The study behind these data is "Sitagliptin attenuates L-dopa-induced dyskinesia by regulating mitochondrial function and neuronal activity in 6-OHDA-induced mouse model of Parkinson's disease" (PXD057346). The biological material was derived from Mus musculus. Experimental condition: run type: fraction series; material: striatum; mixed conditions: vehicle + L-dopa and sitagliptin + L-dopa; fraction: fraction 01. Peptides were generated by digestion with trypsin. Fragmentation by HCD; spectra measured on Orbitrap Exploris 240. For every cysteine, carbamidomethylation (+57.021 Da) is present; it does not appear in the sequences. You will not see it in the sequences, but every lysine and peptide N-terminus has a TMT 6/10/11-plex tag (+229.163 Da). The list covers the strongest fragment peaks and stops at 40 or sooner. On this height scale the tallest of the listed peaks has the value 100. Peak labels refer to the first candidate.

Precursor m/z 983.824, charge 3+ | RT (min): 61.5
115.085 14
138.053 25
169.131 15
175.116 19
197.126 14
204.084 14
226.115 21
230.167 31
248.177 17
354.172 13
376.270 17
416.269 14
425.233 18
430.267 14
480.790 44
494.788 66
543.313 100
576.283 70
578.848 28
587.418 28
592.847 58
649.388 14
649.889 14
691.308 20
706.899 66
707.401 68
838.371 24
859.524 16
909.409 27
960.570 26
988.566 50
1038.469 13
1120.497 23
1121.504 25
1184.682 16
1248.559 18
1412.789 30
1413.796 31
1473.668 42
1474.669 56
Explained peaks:
175.116	y1
576.283	y4
691.308	y5
838.371	y6
909.409	y7
587.418	b1
859.524	b4
430.267	b4²⁺
988.566	b5
494.788	b5²⁺
543.313	b6²⁺
1184.682	b7
592.847	b7²⁺
649.388	b8²⁺
1412.789	b9
706.899	b9²⁺
1120.497	y9-CH4SO
1248.559	y10-CH4SO
1473.668	y12-CH4SO
960.570	a5
169.131	int. PV-CO
197.126	int. PV
226.115	int. PQ
354.172	int. PQQ
425.233	int. PVLD
230.167	tag ion
649.889	b8²⁺+i
707.401	b9²⁺+i
1121.504	y9-CH4SO+i
1413.796	b9+i
1474.669	y12-CH4SO+i
Assignment: KANSEPVLDPQQM[+15.9949]QAFDQLCR (99%)
Mods: oxidation on M13; Chemical formula: C120[13C]8H207N33[15N]2O40S2; Backbone bonds with an ion: 12 of 20; Organism: Mus musculus; Residues whose order the peaks leave open: A2-S4, P10-Q14, Q18-C20